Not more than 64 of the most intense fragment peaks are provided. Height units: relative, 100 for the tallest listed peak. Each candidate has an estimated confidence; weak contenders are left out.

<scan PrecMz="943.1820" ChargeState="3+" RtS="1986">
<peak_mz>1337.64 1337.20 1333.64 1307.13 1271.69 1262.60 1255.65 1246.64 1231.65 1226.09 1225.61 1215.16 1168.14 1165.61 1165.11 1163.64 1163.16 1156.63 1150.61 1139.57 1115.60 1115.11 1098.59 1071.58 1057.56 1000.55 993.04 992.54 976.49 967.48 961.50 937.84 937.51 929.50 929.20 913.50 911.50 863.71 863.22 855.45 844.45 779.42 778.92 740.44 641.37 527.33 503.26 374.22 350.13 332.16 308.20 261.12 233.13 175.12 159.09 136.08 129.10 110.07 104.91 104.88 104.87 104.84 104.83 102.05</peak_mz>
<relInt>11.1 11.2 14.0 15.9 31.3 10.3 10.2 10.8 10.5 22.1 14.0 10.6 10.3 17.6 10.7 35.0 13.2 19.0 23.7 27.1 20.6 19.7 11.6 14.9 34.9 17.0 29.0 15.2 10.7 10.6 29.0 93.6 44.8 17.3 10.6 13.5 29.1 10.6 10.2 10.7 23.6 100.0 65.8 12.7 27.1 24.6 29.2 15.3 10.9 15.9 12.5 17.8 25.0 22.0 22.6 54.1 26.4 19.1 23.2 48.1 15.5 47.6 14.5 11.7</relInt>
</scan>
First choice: LSHRYLTGRFLPDKAIDILDEAGAR, very likely
Mods: none; Elemental formula: C126H203N37O37; Precursor error: +3.6 ppm; Backbone bonds with an ion: 5 of 24; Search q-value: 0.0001; Protein match: ATPase AAA-2 domain protein (Amuc_0059, B2ULB6)
Peak labels: y1 175.12, y4 374.22, y5 503.26, y8 844.45, y12 1271.69, b13^2+ 778.92, b17^2+ 992.54, b20^2+ 1163.16, prec-17^3+ 937.51, Imm-E 102.05, Imm-H 110.07, Imm-Y 136.08, b13^2+ isotope 779.42, prec-17^3+ isotope 937.84, b17^2+ isotope 993.04
Looks chimeric with: ARILQASTSEVYGDPMVHPQPETYWGNVNPVGVR [z=4] - y5 527.33, y6 641.37, b7 740.44, y9 911.50, b10 1057.56, b11 1156.63

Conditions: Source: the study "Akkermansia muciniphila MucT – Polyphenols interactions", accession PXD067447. Source species: Akkermansia muciniphila ATCC BAA-835. Sample details: strain: MucT (ATCC BAA-835); material: cells; medium: basal medium; treatment: vehicle control; time: 21 h. The protease here was trypsin. Instrument: Orbitrap Exploris 480, HCD.